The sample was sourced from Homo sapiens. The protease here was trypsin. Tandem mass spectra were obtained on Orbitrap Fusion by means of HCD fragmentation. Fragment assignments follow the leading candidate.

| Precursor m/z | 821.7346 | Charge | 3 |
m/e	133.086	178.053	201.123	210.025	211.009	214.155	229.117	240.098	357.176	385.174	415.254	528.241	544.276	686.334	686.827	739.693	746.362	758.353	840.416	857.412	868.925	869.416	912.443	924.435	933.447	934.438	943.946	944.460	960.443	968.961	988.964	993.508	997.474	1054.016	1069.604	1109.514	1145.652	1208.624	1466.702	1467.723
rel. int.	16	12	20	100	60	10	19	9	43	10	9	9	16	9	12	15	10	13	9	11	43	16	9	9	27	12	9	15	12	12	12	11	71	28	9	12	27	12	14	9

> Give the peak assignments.
758.353 [y6] | 857.412 [y7 +V] | 993.508 [y8 +K(+8)] | 1208.624 [y10 +SQ] | 1466.702 [y12 +EE] | 840.416 [y14^2+ +NV] | 868.925 [y15^2+ +G] | 933.447 [y16^2+ +E] | 968.961 [y17^2+ +A] | 997.474 [y18^2+ +G] | 1054.016 [y19^2+ +L] | 229.117 [b2 +VE] | 357.176 [b3 +Q] | 924.435 [y16-H2O^2+] | 960.443 [y17-NH3^2+] | 988.964 [y18-NH3^2+] | 1109.514 [b11-NH3] | 201.123 [a2]

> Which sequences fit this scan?
VEQLGAEGNVEESQK(+8)VMDEVEK(+8) (high)